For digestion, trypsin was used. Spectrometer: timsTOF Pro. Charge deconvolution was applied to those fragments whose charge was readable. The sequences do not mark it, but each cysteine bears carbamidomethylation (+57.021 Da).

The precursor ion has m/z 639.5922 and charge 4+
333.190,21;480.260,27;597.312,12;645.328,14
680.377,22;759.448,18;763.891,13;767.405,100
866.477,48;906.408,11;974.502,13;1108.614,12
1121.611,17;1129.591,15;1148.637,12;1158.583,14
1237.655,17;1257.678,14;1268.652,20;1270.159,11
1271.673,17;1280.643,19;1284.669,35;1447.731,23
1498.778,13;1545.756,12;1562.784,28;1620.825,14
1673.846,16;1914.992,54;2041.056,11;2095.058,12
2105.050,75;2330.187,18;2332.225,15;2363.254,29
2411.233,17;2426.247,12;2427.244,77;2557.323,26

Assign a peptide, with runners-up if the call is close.
KPPKPQLM[+15.9949]ANYYNKVSTVFWK
Estimated probability: 99%

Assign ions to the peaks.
{"767.405": "y_6+", "2427.244": "y_20+", "2105.050": "y_17+", "866.477": "y_7+", "1284.669": "b_11+", "2363.254": "y_20-CH4SO+", "480.260": "y_3+", "1447.731": "b_12+", "680.377": "y_5+", "333.190": "y_2+", "2330.187": "y_19+", "1271.673": "y_10+", "1121.611": "b_10+", "1108.614": "y_9+", "2041.056": "y_17-CH4SO+"}